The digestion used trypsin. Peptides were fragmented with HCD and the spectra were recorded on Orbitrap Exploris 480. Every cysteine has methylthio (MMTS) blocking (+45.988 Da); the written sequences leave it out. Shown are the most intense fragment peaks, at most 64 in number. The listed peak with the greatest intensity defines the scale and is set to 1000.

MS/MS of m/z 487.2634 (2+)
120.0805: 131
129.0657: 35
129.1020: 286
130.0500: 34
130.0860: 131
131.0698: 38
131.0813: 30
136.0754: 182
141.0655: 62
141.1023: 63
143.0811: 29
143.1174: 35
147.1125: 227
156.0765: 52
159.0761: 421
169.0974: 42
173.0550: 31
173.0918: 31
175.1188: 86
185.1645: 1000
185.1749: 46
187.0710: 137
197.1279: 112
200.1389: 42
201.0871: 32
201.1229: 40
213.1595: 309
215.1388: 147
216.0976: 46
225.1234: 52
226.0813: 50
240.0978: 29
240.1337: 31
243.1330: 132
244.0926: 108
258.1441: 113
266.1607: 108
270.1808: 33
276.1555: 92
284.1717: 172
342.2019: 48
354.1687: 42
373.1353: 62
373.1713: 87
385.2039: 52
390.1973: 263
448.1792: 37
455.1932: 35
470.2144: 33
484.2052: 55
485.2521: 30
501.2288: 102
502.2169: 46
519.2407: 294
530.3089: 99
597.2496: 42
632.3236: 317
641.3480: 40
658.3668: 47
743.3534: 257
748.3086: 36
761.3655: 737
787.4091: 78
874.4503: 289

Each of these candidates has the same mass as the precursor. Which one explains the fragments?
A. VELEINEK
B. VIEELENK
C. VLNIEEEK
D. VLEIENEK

D; VLEIENEK. Looking at matched b and y ions, we get 6 for A, 7 for B, 5 for C and 9 for D.

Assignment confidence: confident, 99%
Peak labels:
147.11: y1
276.16: y2
390.20: y3
519.24: y4
632.32: y5
761.37: y6
874.45: y7
213.16: b2
342.20: b3
129.10: y1-H2O
130.09: y1-NH3
258.14: y2-H2O
373.17: y3-NH3
501.23: y4-H2O
502.22: y4-NH3
743.35: y6-H2O
185.16: a2
215.14: int LE-CO
216.10: int EN-CO
225.12: int LE-H2O
226.08: int EN-H2O
243.13: int LE
244.09: int EN
373.14: int ENE